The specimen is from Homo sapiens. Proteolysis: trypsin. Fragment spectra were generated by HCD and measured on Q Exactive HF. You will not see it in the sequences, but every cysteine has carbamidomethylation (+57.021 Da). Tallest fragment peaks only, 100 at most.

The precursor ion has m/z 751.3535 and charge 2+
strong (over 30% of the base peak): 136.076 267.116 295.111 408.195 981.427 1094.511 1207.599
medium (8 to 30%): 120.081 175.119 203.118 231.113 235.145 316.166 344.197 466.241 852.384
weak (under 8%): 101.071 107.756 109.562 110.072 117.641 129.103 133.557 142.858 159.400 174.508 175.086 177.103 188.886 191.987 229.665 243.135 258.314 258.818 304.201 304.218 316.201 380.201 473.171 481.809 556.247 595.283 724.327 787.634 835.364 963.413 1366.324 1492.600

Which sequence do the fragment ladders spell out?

The 2+ precursor at m/z 751.3535 corresponds to a neutral mass of 1500.692 Da.

y ladder as read from the C-terminus, with water plus a proton (19.018) as the base:
y1 175.119: +156.101 = R
y3 466.241: +291.122 = a gap that may be Q + Y (this step gives no order)
y4 595.283: +129.042 = E
y5 724.327: +129.044 = E
y6 852.384: +128.057 = Q
y7 981.427: +129.043 = E
y8 1094.511: +113.084 = L/I
y9 1207.599: +113.088 = L/I
From the final y ion to the full peptide (MH+): 294.10 = a gap that may be F + M(+15.99), or M + Y (this step gives no order)

With a proton (1.007) as the starting point, the b ladder from the N-terminus reads:
b2 295.111: +294.104 = a gap that may be F + M(+15.99), or M + Y (this step gives no order)
b3 408.195: +113.084 = L/I

Combined: <294.104>LLEQEE<291.122>R. These steps give only the mass of each gap. Each L may be isoleucine.

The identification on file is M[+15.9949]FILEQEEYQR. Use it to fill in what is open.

- M[+15.9949]F: calculated 294.104, observed 294.104
- YQ: calculated 291.122, observed 291.122
Whole peptide: calculated 1500.692 Da, measured 1500.692.

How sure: almost certain, 99%
Ions assigned:
101.071	Q immonium
120.081	F immonium
136.076	Y immonium
175.119	y1
231.113	b2-CH4SO
243.135	LE internal
267.116	a2
295.111	b2
344.197	b3-CH4SO
380.201	a3
408.195	b3
466.241	y3
595.283	y4
724.327	y5
835.364	y6-NH3
852.384	y6
963.413	y7-H2O
981.427	y7
1094.511	y8
1207.599	y9